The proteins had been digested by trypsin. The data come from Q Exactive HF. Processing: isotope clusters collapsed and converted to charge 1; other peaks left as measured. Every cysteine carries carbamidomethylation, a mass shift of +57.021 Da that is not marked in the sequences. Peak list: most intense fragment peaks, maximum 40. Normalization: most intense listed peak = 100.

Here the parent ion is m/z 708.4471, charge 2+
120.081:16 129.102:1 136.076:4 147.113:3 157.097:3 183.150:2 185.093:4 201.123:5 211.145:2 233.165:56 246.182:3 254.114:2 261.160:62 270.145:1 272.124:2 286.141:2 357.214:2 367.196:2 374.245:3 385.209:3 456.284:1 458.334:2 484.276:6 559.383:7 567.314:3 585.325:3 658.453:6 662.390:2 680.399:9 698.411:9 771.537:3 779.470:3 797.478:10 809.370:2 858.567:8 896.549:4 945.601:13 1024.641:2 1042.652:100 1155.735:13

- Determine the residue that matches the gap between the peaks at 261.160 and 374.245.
  A gap of 113.085 fits leucine or isoleucine (L/I), residue mass 113.084.

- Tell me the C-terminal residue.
  Residue: lysine (K).

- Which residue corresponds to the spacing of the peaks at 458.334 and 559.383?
  The interval measures 101.049 and matches threonine (T), residue mass 101.048.

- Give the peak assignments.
  - 147.113: y1
- 246.182: y2
- 458.334: y4
- 559.383: y5
- 658.453: y6
- 771.537: y7
- 858.567: y8
- 945.601: y9
- 1042.652: y10
- 1155.735: y11
- 261.160: b2
- 374.245: b3
- 129.102: y1-H2O
- 1024.641: y10-H2O
- 233.165: a2
- 157.097: internal-PS-CO
- 183.150: internal-IP-CO
- 185.093: internal-PS
- 201.123: internal-SL
- 211.145: internal-IP
- 254.114: internal-PSS-H2O
- 272.124: internal-PSS
- 385.209: internal-IPSS
- 484.276: internal-PSSLV
- 585.325: internal-PSSLVT
- 120.081: Imm-F

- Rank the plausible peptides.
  {"FIIPSSLVTLVVK": 0.99}

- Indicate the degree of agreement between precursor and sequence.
  Expected m/z 708.4472; deviation -0.2 ppm.

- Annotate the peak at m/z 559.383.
  m/z: 559.383 | Ion: y5 | Description: the last 5 residues (TLVVK), charge 1+

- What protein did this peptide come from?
  J domain-containing protein (SMACR_02255, A0A8S8ZEA3), residues 460 to 472.

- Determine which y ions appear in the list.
  y1, y2, y4, y5, y6, y7, y8, y9, y10 and y11.